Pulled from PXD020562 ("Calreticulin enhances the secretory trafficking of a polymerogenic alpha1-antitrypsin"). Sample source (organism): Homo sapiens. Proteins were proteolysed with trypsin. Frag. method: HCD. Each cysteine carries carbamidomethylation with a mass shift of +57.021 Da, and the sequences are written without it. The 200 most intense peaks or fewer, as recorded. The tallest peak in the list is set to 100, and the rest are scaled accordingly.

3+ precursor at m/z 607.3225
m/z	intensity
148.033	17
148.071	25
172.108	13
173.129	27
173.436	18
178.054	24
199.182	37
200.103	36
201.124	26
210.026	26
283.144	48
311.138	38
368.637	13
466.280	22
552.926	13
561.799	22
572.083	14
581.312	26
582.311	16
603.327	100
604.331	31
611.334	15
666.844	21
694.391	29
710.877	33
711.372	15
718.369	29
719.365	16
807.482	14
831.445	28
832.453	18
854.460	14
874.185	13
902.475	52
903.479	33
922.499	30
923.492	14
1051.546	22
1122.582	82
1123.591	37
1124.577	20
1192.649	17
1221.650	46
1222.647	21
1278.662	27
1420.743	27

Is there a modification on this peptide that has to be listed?
No modification to report.

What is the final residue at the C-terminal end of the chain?
Arginine [R].

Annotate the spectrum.
m/z 172.108: int AQ-28
m/z 173.129: a_2
m/z 200.103: int AQ
m/z 201.124: b_2
m/z 466.280: y_3
m/z 561.799: y_9^2+
m/z 581.312: y_4
m/z 582.311: y_4 M+1
m/z 611.334: y_10^2+
m/z 666.844: y_11-17^2+
m/z 694.391: y_5
m/z 710.877: y_12^2+
m/z 807.482: y_6
m/z 922.499: y_7
m/z 1051.546: y_8
m/z 1122.582: y_9
m/z 1123.591: y_9 M+1
m/z 1221.650: y_10
m/z 1222.647: y_10 M+1
m/z 1420.743: y_12

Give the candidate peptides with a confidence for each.
#1 LSAQAQVAEDILDKYR (99%)

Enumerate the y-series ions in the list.
y3, y4, y5, y6, y7, y8, y9, y10 and y12.

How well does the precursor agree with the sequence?
The mass error is -1.0 ppm, as the calculated m/z is 607.3231.

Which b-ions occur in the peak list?
b2.